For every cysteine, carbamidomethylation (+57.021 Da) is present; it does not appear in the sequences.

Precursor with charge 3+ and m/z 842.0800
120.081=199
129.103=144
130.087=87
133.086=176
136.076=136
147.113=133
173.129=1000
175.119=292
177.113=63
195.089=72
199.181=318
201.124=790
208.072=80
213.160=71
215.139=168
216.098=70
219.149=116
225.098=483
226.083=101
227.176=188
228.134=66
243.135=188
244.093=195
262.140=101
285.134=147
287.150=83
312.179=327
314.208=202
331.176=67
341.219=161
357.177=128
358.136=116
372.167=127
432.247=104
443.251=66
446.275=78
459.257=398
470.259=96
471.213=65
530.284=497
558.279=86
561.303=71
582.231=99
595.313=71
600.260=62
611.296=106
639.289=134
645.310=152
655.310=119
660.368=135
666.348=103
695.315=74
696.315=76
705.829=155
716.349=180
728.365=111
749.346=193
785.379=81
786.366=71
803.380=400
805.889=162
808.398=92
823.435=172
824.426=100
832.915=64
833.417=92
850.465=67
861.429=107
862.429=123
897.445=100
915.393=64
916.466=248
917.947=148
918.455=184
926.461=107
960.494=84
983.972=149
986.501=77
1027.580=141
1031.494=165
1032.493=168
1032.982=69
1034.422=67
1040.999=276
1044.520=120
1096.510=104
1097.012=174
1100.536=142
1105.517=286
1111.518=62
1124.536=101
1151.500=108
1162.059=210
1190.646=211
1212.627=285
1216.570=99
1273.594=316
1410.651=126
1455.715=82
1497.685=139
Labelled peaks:
ion	m/z
y1 +R	175.12
y2 +H	312.18
y4 +AF	530.28
y5 +D	645.31
y6 +A	716.35
y7 +S	803.38
y8 +L	916.47
y9 +D	1031.49
y11 +GQ	1216.57
y12 +G	1273.59
y13 +H	1410.65
y13++	705.83
y14 +S	1497.69
y14++	749.35
y15++ +L	805.89
y16++ +L	862.43
y17++ +Q	926.46
y18++ +D	983.97
y19++ +N	1041.00
y20++ +E	1105.52
y21++ +L	1162.06
b2 +SL	201.12
b3 +L	314.21
b4 +E	443.25
y17-NH3++	917.95
y20-H2O++	1096.51
y20-NH3++	1097.01
a2	173.13
internal HG	195.09
internal LL-CO	199.18
internal LE-CO	215.14
internal EN-CO	216.10
internal SH	225.10
internal EN-H2O	226.08
internal LL	227.18
internal LE	243.14
internal EN	244.09
internal FH	285.13
internal LEN	357.18
internal NDQ	358.14
internal LLEN	470.26
imm. F	120.08
y17-NH3++ M+1	918.46
y9 M+1	1032.49
Peptide matches: {"SLLENDQLLSHGGQDLSADAFHR picked at isotope +1": 0.90}
Mods: none | Theoretical neutral mass: 2522.2150 Da | Matched intensity: 62% | Bonds covered: 19 of 22 | From protein: Tuftelin-interacting protein 11 (TFIP11, Q9UBB9) | Neutral mass: 2523.218 Da (M+1 peak) | Residues the ladder does not order: S1-L2, G13-Q14, A20-F21

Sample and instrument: Taxon: Homo sapiens. Sample conditions: run type: fraction series; strain: HEK293; material: cells; dose: 250 µg peptide; fraction: 03. Digested with trypsin. The fragmentation method was HCD.